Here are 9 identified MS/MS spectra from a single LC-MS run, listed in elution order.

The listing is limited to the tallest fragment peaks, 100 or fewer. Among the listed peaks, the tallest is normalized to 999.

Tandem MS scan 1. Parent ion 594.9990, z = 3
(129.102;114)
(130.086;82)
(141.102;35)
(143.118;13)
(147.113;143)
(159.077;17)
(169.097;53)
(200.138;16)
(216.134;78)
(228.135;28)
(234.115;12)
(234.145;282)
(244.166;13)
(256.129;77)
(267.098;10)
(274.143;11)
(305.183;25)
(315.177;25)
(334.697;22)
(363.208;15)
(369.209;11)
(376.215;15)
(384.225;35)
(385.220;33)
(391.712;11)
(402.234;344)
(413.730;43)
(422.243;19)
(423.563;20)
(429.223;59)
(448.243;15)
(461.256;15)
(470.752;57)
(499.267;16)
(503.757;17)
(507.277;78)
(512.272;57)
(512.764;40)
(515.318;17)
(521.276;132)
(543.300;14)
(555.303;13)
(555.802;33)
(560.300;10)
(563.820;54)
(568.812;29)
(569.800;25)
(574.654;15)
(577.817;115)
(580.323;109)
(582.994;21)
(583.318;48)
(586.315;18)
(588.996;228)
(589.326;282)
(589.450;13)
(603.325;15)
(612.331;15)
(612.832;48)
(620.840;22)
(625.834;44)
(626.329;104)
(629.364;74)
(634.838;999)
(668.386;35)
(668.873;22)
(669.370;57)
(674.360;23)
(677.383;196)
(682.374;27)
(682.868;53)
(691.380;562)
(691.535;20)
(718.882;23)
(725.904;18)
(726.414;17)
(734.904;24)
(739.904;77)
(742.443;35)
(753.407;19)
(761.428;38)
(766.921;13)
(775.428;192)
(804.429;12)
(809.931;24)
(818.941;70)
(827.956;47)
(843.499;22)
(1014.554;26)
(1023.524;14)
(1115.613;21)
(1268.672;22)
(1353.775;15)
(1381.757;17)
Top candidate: RTVDGWLSAGKPIPSAK 0.85
Explained intensity: 55%; Bond coverage: 5 of 16; Source protein: Peptidase S24/S26A/S26B/S26C domain-containing protein (CXU22_12150, A0A2N8HBV9); Residues: 81-97; Precursor neutral mass: 1781.975 Da
Peaks accounted for:
129.102 → y1-18
130.086 → y1-17
147.113 → y1
159.077 → SA internal
200.138 → y2-18
256.129 → PSA internal
305.183 → y3
384.225 → y4-18
402.234 → y4
515.318 → y5
586.315 → b11^2
588.996 → p-18^3
589.326 → p-17^3
625.834 → b12-18^2
626.329 → b12-17^2
634.838 → b12^2
682.374 → b13-18^2
682.868 → b13-17^2
691.380 → b13^2
739.904 → b14^2
809.931 → b16-18^2
818.941 → b16^2
1268.672 → b12
1381.757 → b13

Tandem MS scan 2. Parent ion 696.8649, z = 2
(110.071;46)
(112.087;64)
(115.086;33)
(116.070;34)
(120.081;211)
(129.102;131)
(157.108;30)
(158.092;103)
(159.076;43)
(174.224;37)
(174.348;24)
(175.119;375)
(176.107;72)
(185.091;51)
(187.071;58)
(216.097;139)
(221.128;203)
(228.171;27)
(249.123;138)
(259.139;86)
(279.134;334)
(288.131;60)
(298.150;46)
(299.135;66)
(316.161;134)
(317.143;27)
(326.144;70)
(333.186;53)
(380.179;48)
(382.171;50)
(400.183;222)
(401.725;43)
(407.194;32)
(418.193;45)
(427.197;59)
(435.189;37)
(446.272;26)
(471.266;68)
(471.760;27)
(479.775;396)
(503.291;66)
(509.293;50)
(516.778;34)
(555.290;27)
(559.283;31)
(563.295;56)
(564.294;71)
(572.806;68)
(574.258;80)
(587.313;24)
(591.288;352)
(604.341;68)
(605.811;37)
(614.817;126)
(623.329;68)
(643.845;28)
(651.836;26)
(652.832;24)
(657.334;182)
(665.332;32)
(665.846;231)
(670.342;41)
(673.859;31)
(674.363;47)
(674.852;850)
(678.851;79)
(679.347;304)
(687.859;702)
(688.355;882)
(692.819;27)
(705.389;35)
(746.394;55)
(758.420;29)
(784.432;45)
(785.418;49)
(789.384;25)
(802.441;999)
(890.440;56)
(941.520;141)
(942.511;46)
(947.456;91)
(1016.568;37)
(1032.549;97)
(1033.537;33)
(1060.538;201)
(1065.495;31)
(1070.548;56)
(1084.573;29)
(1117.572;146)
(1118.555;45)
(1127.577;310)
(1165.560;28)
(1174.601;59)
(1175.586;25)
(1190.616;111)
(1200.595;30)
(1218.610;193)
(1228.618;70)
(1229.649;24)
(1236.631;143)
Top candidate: FTGERPTTGLGTR 0.99
Explained intensity: 64%; Bond coverage: 11 of 12; Source protein: N-acylglucosamine 2-epimerase (Amuc_1947, B2UNP4); Residues: 165-177; Precursor neutral mass: 1391.715 Da
Peaks accounted for:
112.087 → Imm-R-17
120.081 → Imm-F
157.108 → y1-18
158.092 → y1-17
159.076 → TG internal
175.119 → y1
187.071 → GE internal
221.128 → a2
249.123 → b2
259.139 → y2-17
288.131 → b3-18
316.161 → y3-17
333.186 → y3
401.725 → y8^2
407.194 → a4
435.189 → b4
446.272 → y4
471.266 → y9-17^2
479.775 → y9^2
503.291 → y5
559.283 → b11^2
563.295 → a5
564.294 → y11-17^2
572.806 → y11^2
574.258 → b5-17
587.313 → y6-17
591.288 → b5
604.341 → y6
614.817 → y12-17^2
623.329 → y12^2
687.859 → p-18^2
688.355 → p-18^2 M+1
705.389 → y7
784.432 → y8-18
785.418 → y8-17
789.384 → b7
802.441 → y8
890.440 → b8
941.520 → y9-17
947.456 → b9
1032.549 → a10
1060.538 → b10
1070.548 → y10-17
1117.572 → b11
1127.577 → y11-17
1190.616 → a12
1200.595 → b12-18
1218.610 → b12
1228.618 → y12-17

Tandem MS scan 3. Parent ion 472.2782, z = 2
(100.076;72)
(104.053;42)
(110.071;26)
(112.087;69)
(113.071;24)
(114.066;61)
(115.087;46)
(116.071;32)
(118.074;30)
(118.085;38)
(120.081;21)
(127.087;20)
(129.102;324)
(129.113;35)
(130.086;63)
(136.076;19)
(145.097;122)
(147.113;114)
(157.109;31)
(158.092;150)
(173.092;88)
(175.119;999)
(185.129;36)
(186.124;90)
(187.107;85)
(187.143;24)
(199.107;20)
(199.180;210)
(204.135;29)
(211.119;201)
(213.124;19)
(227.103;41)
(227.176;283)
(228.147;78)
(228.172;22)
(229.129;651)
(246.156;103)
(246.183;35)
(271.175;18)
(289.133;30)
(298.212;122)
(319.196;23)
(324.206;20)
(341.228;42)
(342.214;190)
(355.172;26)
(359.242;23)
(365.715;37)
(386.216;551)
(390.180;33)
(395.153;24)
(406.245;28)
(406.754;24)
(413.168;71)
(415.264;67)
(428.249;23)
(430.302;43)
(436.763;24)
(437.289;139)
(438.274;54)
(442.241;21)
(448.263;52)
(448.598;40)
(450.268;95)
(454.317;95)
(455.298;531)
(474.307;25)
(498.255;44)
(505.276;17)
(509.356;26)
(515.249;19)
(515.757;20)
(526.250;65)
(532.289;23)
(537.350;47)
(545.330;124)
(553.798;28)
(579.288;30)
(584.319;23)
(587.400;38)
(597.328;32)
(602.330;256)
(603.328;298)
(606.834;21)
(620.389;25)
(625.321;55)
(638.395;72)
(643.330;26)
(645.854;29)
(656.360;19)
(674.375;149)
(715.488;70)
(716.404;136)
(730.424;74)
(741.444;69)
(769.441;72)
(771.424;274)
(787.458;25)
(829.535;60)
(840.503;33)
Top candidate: ARIPVTMR 0.99
Explained intensity: 28%; Bond coverage: 7 of 7; Source protein: Probable dual-specificity RNA methyltransferase RlmN (rlmN, B2UNF2); Residues: 324-331; Precursor neutral mass: 942.542 Da
Peaks accounted for:
104.053 → Imm-M
112.087 → Imm-R-17
129.113 → Imm-R
157.109 → y1-18
158.092 → y1-17
175.119 → y1
211.119 → b2-17
228.147 → b2
289.133 → y2-17
324.206 → b3-17
341.228 → b3
390.180 → y3-17
428.249 → y7-17^2
436.763 → y7^2
438.274 → b4
509.356 → a5
537.350 → b5
603.328 → y5
620.389 → b6-18
638.395 → b6
716.404 → y6
741.444 → a7
769.441 → b7

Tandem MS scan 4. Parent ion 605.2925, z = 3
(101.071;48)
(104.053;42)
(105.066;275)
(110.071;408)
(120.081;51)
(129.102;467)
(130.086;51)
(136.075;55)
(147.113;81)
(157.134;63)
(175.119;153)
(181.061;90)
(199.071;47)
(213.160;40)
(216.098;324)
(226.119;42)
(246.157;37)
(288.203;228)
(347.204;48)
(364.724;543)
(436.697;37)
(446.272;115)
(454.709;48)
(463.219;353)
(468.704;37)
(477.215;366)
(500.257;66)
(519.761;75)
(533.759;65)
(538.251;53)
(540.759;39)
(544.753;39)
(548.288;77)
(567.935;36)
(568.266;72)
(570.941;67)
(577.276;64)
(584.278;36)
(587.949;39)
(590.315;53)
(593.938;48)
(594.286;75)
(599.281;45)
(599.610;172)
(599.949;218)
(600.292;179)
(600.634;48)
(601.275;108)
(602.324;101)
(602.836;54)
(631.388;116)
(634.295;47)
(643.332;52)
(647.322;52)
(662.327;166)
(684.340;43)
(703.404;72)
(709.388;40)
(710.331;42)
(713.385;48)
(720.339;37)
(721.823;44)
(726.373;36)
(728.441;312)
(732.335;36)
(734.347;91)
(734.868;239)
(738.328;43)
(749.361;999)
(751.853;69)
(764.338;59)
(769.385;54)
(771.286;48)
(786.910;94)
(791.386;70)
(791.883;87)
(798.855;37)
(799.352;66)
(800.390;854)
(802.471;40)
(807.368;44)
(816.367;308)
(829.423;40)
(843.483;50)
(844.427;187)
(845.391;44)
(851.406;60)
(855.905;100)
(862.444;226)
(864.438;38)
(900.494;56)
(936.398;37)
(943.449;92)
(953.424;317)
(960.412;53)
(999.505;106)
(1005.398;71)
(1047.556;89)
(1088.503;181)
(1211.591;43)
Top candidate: RQPFGGWNHSSMGPGAK 0.90
Explained intensity: 21%; Bond coverage: 8 of 16; Source protein: L-glutamate gamma-semialdehyde dehydrogenase (Amuc_2066, B2UPA5); Residues: 958-974; Precursor neutral mass: 1812.856 Da
Peaks accounted for:
101.071 → Imm-Q
104.053 → Imm-M
110.071 → Imm-H
120.081 → Imm-F
129.102 → y1-18
130.086 → y1-17
147.113 → y1
463.219 → b8-18^2
540.759 → b9^2
584.278 → b10^2
599.281 → p-18^3
599.610 → p-17^3
599.949 → p-17^3 M+1
634.295 → y13-18^2
643.332 → b6
647.322 → y7
721.823 → b13^2
734.347 → y8
798.855 → b15^2
799.352 → b15^2 M+1
829.423 → b7
943.449 → b8
Probable co-eluting peptide: KDFSYKFGDPGKVTAR/3 at m/z 605.99, with y1 175.119, y2 246.157, y3 347.204, y4 446.272, y6 631.388, y7 728.441, b6 769.385, y9 900.494, y10 1047.556, b9 1088.503

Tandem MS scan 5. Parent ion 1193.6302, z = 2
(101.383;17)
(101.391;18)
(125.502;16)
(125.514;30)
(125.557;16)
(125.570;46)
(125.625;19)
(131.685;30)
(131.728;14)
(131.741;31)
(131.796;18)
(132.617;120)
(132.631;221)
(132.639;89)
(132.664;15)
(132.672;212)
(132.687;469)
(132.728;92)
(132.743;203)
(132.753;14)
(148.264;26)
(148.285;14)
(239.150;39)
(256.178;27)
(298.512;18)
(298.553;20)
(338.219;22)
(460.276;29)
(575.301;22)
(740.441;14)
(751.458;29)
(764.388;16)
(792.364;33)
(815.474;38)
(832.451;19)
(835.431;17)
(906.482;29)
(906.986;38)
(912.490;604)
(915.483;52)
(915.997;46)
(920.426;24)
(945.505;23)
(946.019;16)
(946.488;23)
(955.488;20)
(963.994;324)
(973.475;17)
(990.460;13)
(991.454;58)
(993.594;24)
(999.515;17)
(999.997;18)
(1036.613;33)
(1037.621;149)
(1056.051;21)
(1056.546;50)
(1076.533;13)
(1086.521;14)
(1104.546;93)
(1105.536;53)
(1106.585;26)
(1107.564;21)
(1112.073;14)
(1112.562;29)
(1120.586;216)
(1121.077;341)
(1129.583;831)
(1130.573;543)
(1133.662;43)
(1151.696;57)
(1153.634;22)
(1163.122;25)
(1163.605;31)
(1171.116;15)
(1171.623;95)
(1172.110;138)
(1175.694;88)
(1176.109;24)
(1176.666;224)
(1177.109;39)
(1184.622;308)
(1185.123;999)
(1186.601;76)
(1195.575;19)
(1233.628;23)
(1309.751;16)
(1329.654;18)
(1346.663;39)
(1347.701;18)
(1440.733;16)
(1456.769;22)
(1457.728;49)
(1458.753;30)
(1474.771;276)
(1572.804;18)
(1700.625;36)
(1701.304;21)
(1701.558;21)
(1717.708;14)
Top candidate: VRVVTANGDQLGVMNTRDALEK 0.99
Explained intensity: 37%; Bond coverage: 11 of 21; Source protein: Translation initiation factor IF-3 (infC, B2UMJ5); Residues: 32-53; Precursor neutral mass: 2385.246 Da
Peaks accounted for:
239.150 → b2-17
256.178 → b2
338.219 → b3-17
460.276 → y4
575.301 → y5
740.441 → b7
832.451 → y7
906.482 → b17^2
906.986 → b17^2 M+1
912.490 → b9
946.488 → y8
955.488 → b18-17^2
963.994 → b18^2
999.515 → b19^2
1056.051 → b20^2
1056.546 → b20^2 M+1
1112.073 → b21-17^2
1120.586 → b21^2
1153.634 → b11
1184.622 → p-18^2
1185.123 → p-17^2
1233.628 → y11
1456.769 → y13-18
1457.728 → y13-17
1474.771 → y13

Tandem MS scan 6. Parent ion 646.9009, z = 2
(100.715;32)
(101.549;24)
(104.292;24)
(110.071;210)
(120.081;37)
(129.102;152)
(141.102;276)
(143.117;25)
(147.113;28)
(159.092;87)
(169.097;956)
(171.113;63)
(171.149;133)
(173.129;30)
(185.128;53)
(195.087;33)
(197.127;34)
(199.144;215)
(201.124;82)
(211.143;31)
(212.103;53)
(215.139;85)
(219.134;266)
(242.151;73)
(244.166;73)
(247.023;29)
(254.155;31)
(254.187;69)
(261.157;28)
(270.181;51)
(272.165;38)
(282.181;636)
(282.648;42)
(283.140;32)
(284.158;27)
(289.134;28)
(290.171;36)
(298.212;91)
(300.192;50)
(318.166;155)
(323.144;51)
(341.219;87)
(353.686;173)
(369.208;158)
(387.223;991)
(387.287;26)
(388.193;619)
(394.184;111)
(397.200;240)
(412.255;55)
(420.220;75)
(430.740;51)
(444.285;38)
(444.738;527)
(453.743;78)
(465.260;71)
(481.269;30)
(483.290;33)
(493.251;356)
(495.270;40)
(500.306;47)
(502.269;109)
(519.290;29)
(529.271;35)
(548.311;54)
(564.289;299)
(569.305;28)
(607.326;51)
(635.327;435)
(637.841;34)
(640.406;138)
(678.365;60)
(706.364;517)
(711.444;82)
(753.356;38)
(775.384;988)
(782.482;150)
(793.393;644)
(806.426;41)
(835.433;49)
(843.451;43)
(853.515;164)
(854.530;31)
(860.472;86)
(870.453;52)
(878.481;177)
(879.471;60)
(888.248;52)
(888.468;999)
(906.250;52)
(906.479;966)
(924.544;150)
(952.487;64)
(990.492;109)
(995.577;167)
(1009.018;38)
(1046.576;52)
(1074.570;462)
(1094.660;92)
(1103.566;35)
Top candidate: VVVAAAAAPVSLPK 0.90
Explained intensity: 11%; Bond coverage: 10 of 13; Source protein: PA14 domain-containing protein (Amuc_1246, B2URI6); Residues: 92-105; Precursor neutral mass: 1291.787 Da
Peaks accounted for:
129.102 → y1-18
147.113 → y1
171.149 → a2
199.144 → b2
244.166 → y2
298.212 → b3
444.285 → y4
640.406 → y6
711.444 → y7
782.482 → y8
853.515 → y9
924.544 → y10
995.577 → y11
1094.660 → y12

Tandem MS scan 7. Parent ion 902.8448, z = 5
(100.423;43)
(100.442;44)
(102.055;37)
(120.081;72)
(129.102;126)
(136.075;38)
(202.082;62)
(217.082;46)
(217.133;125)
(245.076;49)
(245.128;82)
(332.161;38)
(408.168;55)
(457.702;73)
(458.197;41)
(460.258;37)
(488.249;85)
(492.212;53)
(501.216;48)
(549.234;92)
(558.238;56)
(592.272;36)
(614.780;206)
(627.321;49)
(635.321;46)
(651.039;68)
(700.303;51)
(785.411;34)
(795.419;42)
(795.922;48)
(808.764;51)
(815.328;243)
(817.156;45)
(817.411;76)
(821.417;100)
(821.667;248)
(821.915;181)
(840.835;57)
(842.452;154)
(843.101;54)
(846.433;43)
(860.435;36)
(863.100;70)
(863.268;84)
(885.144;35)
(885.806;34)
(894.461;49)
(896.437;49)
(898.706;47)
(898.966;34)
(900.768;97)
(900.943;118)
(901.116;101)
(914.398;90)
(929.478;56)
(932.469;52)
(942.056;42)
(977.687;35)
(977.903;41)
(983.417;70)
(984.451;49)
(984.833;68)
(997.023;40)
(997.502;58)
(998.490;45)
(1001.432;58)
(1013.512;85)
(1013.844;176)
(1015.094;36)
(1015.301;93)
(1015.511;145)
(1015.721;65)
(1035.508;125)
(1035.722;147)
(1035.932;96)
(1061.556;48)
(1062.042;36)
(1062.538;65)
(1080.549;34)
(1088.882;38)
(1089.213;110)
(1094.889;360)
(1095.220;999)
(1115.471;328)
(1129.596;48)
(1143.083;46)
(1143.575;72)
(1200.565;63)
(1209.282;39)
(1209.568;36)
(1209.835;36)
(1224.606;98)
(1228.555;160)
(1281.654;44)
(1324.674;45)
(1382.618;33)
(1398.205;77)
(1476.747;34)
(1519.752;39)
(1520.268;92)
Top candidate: RQDNGEDVSNIPFSGVFSIYYESSKTPSYITVSSKHQTNK 0.90
Explained intensity: 55%; Bond coverage: 19 of 39; Source protein: Uncharacterized protein (Amuc_0826, B2UQC4); Residues: 297-336; Precursor neutral mass: 4509.188 Da
Peaks accounted for:
102.055 → Imm-E
120.081 → Imm-F
129.102 → y1-18
136.075 → Imm-Y
332.161 → PFS internal
408.168 → b7^2
457.702 → b8^2
488.249 → PFSGV internal
492.212 → b9-18^2
501.216 → b9^2
549.234 → b10-18^2
558.238 → b10^2
614.780 → b11^2
627.321 → y5
635.321 → PFSGVF internal
700.303 → b6
795.419 → y14^2
795.922 → y14^2 M+1
815.328 → b7
842.452 → y7
914.398 → b8
929.478 → y8
932.469 → y24^3
983.417 → b9-18
997.023 → y18^2
1001.432 → b9
1013.512 → y27^3
1013.844 → y27^3 M+1
1061.556 → y19^2
1062.538 → y28^3
1094.889 → y29^3
1095.220 → y29^3 M+1
1115.471 → b10
1129.596 → y10
1143.083 → y20^2
1143.575 → y20^2 M+1
1200.565 → a11
1224.606 → y21^2
1228.555 → b11
1324.674 → y23^2
1398.205 → y24^2
1519.752 → y27^2

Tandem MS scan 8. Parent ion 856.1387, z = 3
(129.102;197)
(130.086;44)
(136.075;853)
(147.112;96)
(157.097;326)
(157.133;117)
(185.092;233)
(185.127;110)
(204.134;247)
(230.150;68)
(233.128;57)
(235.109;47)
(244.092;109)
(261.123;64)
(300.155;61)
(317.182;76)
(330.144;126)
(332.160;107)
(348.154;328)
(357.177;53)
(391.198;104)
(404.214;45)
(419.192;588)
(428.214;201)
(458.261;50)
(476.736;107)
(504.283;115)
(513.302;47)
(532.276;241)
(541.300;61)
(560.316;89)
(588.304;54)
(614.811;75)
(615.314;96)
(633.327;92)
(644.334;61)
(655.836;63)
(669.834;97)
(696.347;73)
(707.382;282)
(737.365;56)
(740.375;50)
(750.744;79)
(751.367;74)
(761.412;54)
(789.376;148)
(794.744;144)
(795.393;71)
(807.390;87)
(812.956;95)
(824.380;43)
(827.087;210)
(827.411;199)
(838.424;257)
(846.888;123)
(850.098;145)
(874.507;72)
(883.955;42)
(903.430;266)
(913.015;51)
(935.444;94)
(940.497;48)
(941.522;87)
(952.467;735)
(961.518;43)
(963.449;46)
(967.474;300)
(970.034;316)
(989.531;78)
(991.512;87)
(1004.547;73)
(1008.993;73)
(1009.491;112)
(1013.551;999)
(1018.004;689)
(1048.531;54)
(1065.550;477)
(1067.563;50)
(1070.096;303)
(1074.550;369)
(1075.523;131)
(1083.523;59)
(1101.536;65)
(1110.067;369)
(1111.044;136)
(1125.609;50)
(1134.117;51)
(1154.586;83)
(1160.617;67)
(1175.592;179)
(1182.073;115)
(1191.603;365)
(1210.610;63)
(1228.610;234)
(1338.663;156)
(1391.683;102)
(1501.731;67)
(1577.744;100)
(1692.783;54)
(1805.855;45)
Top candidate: ALDQISGGSISHEEGTRILTALGLK 0.90
Explained intensity: 19%; Bond coverage: 9 of 24; Source protein: Phenylalanine--tRNA ligase beta subunit (pheT, B2UP38); Residues: 444-468; Precursor neutral mass: 2565.394 Da
Peaks accounted for:
129.102 → y1-18
130.086 → y1-17
147.112 → y1
157.133 → a2
185.127 → b2
300.155 → b3
428.214 → b4
513.302 → a5
541.300 → b5
812.956 → y15^2
913.015 → y17^2
941.522 → y18^2
961.518 → y19-17^2
970.034 → y19^2
1004.547 → y20-18^2
1013.551 → y20^2
1070.096 → y21^2
1134.117 → y22^2
Probable co-eluting peptide: SPYAITKLDGEYYLNMFRAEGK/3 at m/z 856.10, with b2 185.092, y2 204.134, b3 348.154, y4 404.214, b4 419.192, b5 532.276, y5 560.316, b6 633.327, y6 707.382, y7 838.424, b8 874.507, y8 952.467, b9 989.531, y9 1065.550, b11 1175.592, y10 1228.610, b12 1338.663, y11 1391.683, b13 1501.731, y13 1577.744, y15 1805.855

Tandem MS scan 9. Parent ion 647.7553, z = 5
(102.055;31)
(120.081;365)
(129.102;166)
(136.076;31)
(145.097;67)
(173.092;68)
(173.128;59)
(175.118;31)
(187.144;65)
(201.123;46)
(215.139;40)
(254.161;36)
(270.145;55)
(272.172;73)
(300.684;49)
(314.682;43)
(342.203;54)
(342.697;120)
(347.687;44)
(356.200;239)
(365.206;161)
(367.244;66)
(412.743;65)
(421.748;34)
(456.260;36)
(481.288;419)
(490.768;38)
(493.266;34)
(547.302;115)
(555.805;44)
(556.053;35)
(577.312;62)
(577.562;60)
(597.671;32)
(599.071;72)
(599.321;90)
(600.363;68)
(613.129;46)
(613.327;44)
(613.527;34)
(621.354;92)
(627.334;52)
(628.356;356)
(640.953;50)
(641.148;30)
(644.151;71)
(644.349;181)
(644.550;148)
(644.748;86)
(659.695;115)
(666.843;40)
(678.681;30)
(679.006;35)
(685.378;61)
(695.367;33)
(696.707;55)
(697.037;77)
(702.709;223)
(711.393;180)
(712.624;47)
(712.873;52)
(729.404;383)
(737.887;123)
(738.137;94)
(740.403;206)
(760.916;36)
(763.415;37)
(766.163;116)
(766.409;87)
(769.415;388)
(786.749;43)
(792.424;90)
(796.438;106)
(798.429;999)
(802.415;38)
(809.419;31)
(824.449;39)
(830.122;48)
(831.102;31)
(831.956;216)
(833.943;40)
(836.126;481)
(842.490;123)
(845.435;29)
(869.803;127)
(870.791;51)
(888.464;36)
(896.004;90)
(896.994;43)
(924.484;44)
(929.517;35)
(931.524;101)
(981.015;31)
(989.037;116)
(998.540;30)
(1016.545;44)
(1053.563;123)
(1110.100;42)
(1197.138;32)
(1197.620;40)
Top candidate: RPLNFTLSSLEDAKAALNRLSKFDMQLR 0.99
Explained intensity: 71%; Bond coverage: 17 of 27; Source protein: Cysteine--tRNA ligase (cysS, B2UQX2); Residues: 308-335; Precursor neutral mass: 3233.740 Da
Peaks accounted for:
102.055 → Imm-E
120.081 → Imm-F
173.128 → LS-28 internal
175.118 → y1
187.144 → TL-28 internal
201.123 → LS internal
215.139 → TL internal
254.161 → b2
314.682 → b5^2
356.200 → b6-18^2
365.206 → b6^2
367.244 → b3
412.743 → b7-18^2
421.748 → b7^2
456.260 → b8-18^2
481.288 → b4
547.302 → y4
597.671 → y15^3
600.363 → a5
621.354 → y16^3
628.356 → b5
644.151 → p-18^5
644.349 → p-17^5
644.550 → p-17^5 M+1
644.748 → p-17^5 M+2
659.695 → y17^3
695.367 → y11-18^2
702.709 → y18^3
711.393 → b6-18
729.404 → b6
740.403 → y19^3
760.916 → y12^2
769.415 → y20^3
796.438 → y13^2
798.429 → y21^3
831.956 → y14^2
836.126 → y22^3
842.490 → b7
869.803 → y23^3
896.004 → y15^2
929.517 → b8
931.524 → y16^2
989.037 → y17^2
998.540 → b9-18
1016.545 → b9
1053.563 → y18^2
1110.100 → y19^2
1197.138 → y21^2

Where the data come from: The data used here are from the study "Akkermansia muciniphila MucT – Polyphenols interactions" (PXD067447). Sample from Akkermansia muciniphila ATCC BAA-835. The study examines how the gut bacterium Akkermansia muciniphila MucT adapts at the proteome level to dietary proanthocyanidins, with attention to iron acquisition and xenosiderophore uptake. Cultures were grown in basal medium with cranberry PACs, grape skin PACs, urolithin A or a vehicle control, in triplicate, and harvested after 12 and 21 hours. Protease: trypsin. Spectra were acquired by HCD fragmentation; the instrument was Orbitrap Exploris 480.